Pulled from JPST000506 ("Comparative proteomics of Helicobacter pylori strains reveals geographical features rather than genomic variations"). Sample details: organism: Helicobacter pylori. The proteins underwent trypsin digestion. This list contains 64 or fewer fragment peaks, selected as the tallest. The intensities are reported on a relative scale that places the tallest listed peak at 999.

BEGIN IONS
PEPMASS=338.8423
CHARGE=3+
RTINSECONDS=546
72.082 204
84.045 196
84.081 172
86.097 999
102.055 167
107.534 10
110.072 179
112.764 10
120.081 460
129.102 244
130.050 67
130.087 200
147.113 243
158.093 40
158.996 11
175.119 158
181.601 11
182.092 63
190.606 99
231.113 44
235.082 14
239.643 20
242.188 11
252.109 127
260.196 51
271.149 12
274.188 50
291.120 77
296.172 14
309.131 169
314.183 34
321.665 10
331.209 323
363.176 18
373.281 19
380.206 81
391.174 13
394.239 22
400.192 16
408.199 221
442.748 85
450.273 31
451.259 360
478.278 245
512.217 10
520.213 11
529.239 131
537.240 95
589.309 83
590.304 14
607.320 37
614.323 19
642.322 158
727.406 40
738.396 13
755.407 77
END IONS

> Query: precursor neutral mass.
(m/z − 1.00728) × 3 = 1013.505 Da.

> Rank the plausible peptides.
HNGVEFGVR (prob. 0.99)

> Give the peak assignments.
immonium V 72.082, immonium E-H2O 84.045, immonium E 102.055, immonium H 110.072, immonium F 120.081, y1-NH3 158.093, y1 175.119, b2-NH3 235.082, y4++ 239.643, b2 252.109, y2 274.188, b3-H2O 291.120, b3 309.131, y3-NH3 314.183, y3 331.209, a4 380.206, b4-NH3 391.174, b4 408.199, y4 478.278, b5-NH3 520.213, b5 537.240, y5-H2O 589.309, y5 607.320